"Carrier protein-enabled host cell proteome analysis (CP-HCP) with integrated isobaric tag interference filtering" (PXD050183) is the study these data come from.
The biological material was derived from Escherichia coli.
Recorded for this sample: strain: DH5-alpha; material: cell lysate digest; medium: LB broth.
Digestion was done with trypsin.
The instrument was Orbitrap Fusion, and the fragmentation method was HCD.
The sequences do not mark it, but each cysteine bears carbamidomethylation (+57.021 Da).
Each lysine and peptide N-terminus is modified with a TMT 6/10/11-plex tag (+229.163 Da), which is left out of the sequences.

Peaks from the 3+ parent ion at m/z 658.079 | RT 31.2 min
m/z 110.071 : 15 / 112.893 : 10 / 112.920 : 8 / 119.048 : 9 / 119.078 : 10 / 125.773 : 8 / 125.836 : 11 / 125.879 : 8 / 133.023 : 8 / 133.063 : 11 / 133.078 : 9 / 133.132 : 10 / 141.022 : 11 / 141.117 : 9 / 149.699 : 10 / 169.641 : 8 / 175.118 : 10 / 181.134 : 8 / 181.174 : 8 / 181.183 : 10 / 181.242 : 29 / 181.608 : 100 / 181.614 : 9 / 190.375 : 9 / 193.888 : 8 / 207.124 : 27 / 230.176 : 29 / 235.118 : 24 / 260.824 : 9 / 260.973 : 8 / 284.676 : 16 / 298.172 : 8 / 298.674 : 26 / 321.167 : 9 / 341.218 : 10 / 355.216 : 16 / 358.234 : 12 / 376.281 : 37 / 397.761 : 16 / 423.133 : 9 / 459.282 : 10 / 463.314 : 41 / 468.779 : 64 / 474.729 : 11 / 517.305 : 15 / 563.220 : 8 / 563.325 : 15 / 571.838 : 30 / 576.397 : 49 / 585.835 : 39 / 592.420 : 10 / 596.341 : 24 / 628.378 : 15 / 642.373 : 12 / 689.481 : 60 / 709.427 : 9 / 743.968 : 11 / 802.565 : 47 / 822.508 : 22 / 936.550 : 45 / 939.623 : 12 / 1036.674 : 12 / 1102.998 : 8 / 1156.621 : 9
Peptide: QTHLINPHIILSK, probability 99%
Modified residues: only the fixed ones
Calculated mass: 1971.2035 Da
Intensity explained: 53%
Taxon: Escherichia coli
Measured neutral mass: 1971.215 Da
Specificity: one end was not made by the enzyme
Residues the ladder does not order: none
Annotated peaks: y1 = 376.281, y2 = 463.314, y3 = 576.397, y4 = 689.481, y5 = 802.565, y6 = 939.623, y7 = 1036.674, b1 = 358.234, b2 = 459.282, b3 = 596.341, b3^2 = 298.674, b4 = 709.427, b4^2 = 355.216, b5 = 822.508, b6 = 936.550, b6^2 = 468.779, b7^2 = 517.305, b8^2 = 585.835, b9^2 = 642.373, int PH-CO = 207.124, int PH = 235.118, H immonium = 110.071